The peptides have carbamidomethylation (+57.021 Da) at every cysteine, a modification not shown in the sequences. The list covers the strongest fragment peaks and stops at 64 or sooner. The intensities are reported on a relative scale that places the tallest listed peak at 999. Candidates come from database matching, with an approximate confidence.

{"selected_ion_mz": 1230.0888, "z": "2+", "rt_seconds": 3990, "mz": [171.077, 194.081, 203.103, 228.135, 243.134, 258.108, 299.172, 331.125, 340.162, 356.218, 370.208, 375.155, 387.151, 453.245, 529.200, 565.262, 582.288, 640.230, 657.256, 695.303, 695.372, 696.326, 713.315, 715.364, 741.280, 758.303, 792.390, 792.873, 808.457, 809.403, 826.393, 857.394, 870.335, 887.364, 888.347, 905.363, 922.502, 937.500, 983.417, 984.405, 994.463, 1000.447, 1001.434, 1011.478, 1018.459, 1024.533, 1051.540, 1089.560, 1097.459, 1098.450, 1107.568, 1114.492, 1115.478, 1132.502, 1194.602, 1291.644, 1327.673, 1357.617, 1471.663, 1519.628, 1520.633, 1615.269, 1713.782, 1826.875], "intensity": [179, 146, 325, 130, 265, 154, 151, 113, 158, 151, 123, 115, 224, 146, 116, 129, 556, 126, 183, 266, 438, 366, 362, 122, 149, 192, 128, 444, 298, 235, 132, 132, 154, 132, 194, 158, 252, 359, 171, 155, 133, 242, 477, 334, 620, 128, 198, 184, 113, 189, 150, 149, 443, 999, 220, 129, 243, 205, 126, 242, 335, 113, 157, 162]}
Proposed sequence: NAGGN(deam)NQTFINPGANLELIESTSP
How sure: 35%
Close rivals: NAGGNN(deam)QTFINPGANLELIESTSP (prob. 25%); N(deam)AGGNNQTFINPGANLELIESTSP (prob. 25%)
Neutral mass: 2458.163 Da
Fragment assignments (top candidate): 203.10 [y2], 299.17 [ANL internal], 340.16 [NPGA internal], 356.22 [LEL internal], 453.25 [PGANL internal], 529.20 [b6], 582.29 [PGANLE internal], 640.23 [b7-NH3], 657.26 [b7], 741.28 [b8-NH3], 758.30 [b8], 887.36 [b9-H2O], 888.35 [b9-NH3], 1000.45 [b10-H2O], 1001.43 [b10-NH3], 1018.46 [b10], 1114.49 [b11-H2O], 1115.48 [b11-NH3], 1132.50 [b11], 1327.67 [y13], 1357.62 [b14], 1471.66 [b15], 1713.78 [b17], 1826.88 [b18]

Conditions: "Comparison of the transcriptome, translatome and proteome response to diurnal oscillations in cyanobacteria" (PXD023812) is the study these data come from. Sample from Synechocystis sp. PCC 6803 substr. GT-I. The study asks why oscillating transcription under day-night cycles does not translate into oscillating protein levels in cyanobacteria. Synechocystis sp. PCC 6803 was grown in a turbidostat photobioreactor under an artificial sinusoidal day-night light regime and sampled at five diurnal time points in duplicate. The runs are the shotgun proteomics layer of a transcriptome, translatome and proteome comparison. The sample: strain: PCC 6803 substrain GT-I; material: cells; medium: BG-11; setting: turbidostat photobioreactor, artificial day-night light regime, 7% CO2. Peptides were produced with trypsin as the protease. Spectra from Q Exactive HF, fragmentation method HCD.